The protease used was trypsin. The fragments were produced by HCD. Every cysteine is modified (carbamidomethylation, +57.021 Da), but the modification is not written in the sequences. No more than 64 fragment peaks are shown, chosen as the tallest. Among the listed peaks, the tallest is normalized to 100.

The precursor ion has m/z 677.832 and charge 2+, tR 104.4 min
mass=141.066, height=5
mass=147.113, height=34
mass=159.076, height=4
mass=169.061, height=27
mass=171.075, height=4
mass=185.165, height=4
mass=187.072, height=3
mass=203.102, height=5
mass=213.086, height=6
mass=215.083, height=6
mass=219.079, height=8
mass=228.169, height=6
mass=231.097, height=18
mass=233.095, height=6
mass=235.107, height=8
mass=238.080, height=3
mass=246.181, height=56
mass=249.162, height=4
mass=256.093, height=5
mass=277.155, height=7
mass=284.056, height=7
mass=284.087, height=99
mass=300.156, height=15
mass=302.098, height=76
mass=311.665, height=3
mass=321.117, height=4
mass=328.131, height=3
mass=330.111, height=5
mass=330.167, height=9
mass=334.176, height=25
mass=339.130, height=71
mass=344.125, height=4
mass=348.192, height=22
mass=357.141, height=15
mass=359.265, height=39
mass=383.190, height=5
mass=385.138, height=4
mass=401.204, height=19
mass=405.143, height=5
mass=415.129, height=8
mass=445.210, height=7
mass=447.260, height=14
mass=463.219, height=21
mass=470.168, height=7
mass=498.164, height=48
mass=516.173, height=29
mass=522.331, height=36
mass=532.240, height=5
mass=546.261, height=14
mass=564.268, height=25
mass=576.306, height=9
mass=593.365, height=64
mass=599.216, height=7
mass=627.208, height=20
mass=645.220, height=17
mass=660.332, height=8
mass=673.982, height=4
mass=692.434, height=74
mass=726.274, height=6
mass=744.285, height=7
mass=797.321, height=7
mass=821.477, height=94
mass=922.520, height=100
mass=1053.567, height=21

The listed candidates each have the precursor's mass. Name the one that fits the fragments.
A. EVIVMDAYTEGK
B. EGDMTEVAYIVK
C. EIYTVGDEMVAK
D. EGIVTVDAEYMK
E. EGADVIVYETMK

B (EGDMTEVAYIVK). Count of matched b and y ions: 1 for A, 11 for B, 1 for C, 3 for D and 2 for E.

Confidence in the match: 99%
Peak labels:
y1+	147.113
a2+	159.076
b2-H2O+	169.061
b2+	187.072
TE-CO internal	203.102
TE-H2O internal	213.086
MT-H2O internal	215.083
y2-H2O+	228.169
TE internal	231.097
MT internal	233.095
AY internal	235.107
y2+	246.181
YI internal	277.155
b3-H2O+	284.087
EVA internal	300.156
b3+	302.098
TEV internal	330.167
VAY internal	334.176
AYI internal	348.192
y3+	359.265
TEVA internal	401.204
GDMT internal	405.143
b4-H2O+	415.129
VAYI internal	447.260
EVAY internal	463.219
b5-H2O+	516.173
y4+	522.331
y5+	593.365
b6-H2O+	645.220
y6+	692.434
b7-H2O+	744.285
y7+	821.477
y8+	922.520
y9+	1053.567